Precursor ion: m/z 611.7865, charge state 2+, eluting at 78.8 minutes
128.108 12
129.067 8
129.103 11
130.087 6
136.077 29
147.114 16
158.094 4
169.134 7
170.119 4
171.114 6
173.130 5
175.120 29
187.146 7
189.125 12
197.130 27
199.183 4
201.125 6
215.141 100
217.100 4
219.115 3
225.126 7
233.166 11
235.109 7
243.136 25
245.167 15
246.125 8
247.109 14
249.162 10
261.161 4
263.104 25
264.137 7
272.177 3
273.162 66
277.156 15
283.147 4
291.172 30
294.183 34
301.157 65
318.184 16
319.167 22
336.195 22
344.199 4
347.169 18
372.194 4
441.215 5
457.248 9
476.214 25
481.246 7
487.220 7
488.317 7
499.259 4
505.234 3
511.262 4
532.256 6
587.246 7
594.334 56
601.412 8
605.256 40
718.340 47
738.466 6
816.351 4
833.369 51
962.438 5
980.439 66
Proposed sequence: EIFDLEEGDR
Reliability: 99%
Mods: none
Chemical formula: C52H79N13O21
Calculated monoisotopic mass: 1221.5513 Da
Matched intensity: 44%
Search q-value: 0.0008
From protein: Endoplasmin-like protein (101743498, H9U396)
Protein positions: 597-606
Precursor neutral mass: 1221.558 Da
Peak identities: y1 +R at 175.120, y3 +GD at 347.169, y4 +E at 476.214, y5 +E at 605.256, y6 +L at 718.340, y7 +D at 833.369, y8 +F at 980.439, b2 +EI at 243.136, b4 +FD at 505.234, y1-NH3 at 158.094, y5-H2O at 587.246, y7-NH3 at 816.351, b2-H2O at 225.126, b3-H2O at 372.194, b4-H2O at 487.220, a2 at 215.141, int IF-CO at 233.166, int FD-CO at 235.109, int IF at 261.161, int FD at 263.104

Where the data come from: Organism(s): Bombyx mori. Proteins were digested with trypsin. The mass spectrometer used was Orbitrap Exploris 480, with HCD as the fragmentation method.